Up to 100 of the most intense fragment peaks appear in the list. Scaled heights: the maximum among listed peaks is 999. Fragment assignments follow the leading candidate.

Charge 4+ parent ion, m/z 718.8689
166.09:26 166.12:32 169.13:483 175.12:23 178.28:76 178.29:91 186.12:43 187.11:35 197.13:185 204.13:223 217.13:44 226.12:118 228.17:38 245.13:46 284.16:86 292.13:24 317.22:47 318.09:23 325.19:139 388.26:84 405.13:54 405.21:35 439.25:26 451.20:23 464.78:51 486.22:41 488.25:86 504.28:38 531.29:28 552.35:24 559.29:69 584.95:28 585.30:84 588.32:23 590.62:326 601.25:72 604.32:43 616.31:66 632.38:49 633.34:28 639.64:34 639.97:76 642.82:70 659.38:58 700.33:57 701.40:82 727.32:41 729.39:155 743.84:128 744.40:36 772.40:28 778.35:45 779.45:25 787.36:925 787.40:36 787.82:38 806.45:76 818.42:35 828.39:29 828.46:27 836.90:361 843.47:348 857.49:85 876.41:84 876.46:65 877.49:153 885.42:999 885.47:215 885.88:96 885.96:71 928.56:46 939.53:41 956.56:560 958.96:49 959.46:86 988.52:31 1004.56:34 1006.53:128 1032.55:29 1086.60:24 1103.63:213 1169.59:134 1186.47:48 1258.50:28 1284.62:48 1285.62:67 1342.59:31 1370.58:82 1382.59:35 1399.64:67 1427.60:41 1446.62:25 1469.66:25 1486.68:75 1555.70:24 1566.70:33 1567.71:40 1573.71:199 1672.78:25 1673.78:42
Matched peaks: y2 +GK at 204.13, y3 +L at 317.22, y4 +A at 388.26, y6 +RD at 659.38, y7 +F at 806.45, y8 +A at 877.49, y8^2 at 439.25, y9 +E at 1006.53, y10 +Y at 1169.59, y10^2 at 585.30, y11 +D at 1284.62, y11^2 at 642.82, y12 +D at 1399.64, y12^2 at 700.33, y13 +S at 1486.68, y13^2 at 743.84, y14 +S at 1573.71, y14^2 at 787.36, y15 +V at 1672.78, y15^2 at 836.90, y16^2 +P at 885.42, y16^3 at 590.62, y17^2 +F at 958.96, y17^3 at 639.64, b2 +VK at 228.17, b5 +PQV at 552.35, b8 +YAG at 843.47, b9 +L at 956.56, b10 +F at 1103.63, y2-H2O at 186.12, y2-NH3 at 187.11, y9-H2O at 988.52, y13-NH3 at 1469.66, y14-H2O at 1555.70, y14-H2O^2 at 778.35, y16-H2O^2 at 876.41, b9-NH3 at 939.53, b10-NH3 at 1086.60, a9 at 928.56, PV-CO internal at 169.13, PV internal at 197.13, FP-CO internal at 217.13, PQ internal at 226.12, FP internal at 245.13, PVS internal at 284.16, YAG internal at 292.13, SDD internal at 318.09, PQV internal at 325.19, SSDD internal at 405.13, YAGL internal at 405.21, PVSSD internal at 486.22, PQVY internal at 488.25, PQVYA internal at 559.29, PVSSDD internal at 601.25, PQVYAG internal at 616.31, y17^3 M+1 at 639.97, y17^2 M+1 at 959.46, y11 M+1 at 1285.62, y15 M+1 at 1673.78
Best candidate: VKPQVYAGLFPVSSDDYEAFRDALGK (confidence 0.99)
Modifications: none
Elemental formula: C132H198N32O40
Monoisotopic mass: 2871.4443 Da
Source protein: Elongation factor 4 (lepA, P60787)
Location: 291-316
Order not fixed by the main ion series: V1-K2, P3-V5, Y6-G8, R21-D22, G25-K26

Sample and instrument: The specimen is from Escherichia coli. Recorded for this sample: run type: fraction series; strain: K12; material: affinity pull-down eluate from cell lysate; genotype: SPA-tagged nusG; treatment: anti-FLAG pull-down, bait NusG; extract: sulfo-SDA crosslinked tryptic peptides, peptide size exclusion fraction; fraction: SEC fraction 06. Cleaved with trypsin. Instrument | Orbitrap Fusion Lumos.